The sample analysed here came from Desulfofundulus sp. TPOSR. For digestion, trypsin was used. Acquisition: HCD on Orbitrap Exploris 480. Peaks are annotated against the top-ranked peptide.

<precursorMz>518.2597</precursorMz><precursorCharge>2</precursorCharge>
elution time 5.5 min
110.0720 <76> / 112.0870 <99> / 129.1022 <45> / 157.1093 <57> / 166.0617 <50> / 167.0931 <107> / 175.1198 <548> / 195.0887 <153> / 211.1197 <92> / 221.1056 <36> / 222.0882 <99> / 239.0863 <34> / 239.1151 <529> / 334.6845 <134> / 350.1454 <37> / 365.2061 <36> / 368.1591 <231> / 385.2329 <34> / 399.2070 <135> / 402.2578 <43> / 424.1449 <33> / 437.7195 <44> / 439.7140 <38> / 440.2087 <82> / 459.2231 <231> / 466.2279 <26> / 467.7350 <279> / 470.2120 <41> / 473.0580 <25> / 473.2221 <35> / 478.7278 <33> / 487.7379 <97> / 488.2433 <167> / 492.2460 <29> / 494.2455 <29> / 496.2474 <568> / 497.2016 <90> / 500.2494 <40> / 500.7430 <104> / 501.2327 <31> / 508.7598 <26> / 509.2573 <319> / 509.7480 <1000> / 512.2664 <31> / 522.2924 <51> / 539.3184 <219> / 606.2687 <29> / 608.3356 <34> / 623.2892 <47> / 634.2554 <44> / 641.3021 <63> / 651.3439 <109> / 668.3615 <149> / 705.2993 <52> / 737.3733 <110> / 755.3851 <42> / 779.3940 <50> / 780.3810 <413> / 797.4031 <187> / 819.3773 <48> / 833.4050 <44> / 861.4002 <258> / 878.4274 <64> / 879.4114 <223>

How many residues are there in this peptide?
It has 8 residues.

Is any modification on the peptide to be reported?
No, there is none to report.

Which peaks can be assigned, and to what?
175.12 = y1 +R, 402.26 = y3 +AR, 539.32 = y4 +H, 668.36 = y5 +E, 334.68 = y5(2+), 797.40 = y6 +E, 399.21 = y6(2+), 467.74 = y7(2+) +H, 239.12 = b2 +TH, 368.16 = b3 +E, 497.20 = b4 +E, 634.26 = b5 +H, 705.30 = b6 +A, 861.40 = b7 +R, 157.11 = y1-H2O, 385.23 = y3-NH3, 522.29 = y4-NH3, 779.39 = y6-H2O, 780.38 = y6-NH3, 459.22 = y7-NH3(2+), 221.11 = b2-H2O, 350.15 = b3-H2O, 211.12 = a2, 606.27 = a5, 833.41 = a7, 509.26 = precursor-H2O(2+), 509.75 = precursor-NH3(2+), 365.21 = int. HAR, 494.25 = int. EHAR, 110.07 = Imm-H, 112.09 = Imm-R-NH3

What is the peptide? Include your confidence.
1) THEEHARR: confident, 99%